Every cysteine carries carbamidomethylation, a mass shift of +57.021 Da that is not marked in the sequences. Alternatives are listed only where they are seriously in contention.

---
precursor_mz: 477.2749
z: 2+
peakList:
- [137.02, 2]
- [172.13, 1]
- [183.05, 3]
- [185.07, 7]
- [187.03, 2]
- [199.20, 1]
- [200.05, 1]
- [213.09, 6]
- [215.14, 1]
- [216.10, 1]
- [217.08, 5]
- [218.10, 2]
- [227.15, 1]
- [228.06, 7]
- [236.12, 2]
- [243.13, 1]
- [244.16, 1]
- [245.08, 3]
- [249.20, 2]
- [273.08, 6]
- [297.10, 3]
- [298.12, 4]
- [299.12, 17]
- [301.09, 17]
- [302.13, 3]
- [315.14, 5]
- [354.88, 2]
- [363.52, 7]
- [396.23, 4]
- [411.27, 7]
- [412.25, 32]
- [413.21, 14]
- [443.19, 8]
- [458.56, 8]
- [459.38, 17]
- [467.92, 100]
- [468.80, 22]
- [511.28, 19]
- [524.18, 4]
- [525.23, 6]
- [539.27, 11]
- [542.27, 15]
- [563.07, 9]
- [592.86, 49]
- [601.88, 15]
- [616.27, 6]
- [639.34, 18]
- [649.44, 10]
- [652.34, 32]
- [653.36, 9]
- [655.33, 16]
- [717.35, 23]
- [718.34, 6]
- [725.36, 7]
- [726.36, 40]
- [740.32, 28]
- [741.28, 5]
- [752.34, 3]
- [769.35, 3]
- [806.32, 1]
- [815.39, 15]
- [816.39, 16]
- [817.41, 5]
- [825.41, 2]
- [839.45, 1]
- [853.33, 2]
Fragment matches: 185.07 [y1 +R(+10.01)], 299.12 [y2 +N], 412.25 [y3 +L], 511.28 [y4 +V], 639.34 [y5 +Q], 726.36 [y6 +S], 228.06 [b3 +AGV], 315.14 [b4 +S], 443.19 [b5 +Q], 542.27 [b6 +V], 655.33 [b7 +L], 769.35 [b8 +N], 297.10 [b4-H2O], 298.12 [b4-NH3], 524.18 [b6-H2O], 525.23 [b6-NH3], 752.34 [b8-NH3], 467.92 [prec-H2O(2+)]
First choice: AGVSQVLNR(+10.01)
Certainty: 99%
Intensity explained: 44%; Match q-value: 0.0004; Source protein: DNA-directed RNA polymerase II subunit RPB2 (POLR2B, P30876); Residues: 464-472; Observed mass: 952.535 Da

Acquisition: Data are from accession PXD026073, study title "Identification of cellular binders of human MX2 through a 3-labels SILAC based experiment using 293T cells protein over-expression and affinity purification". The sample was obtained from Homo sapiens. Sample details: strain: 293T; material: cell lysate; extract: streptavidin affinity purification. For digestion, trypsin was used. The instrument in this experiment was LTQ Orbitrap Velos. Low-resolution MS/MS; allow 0.5 m/z on fragment masses.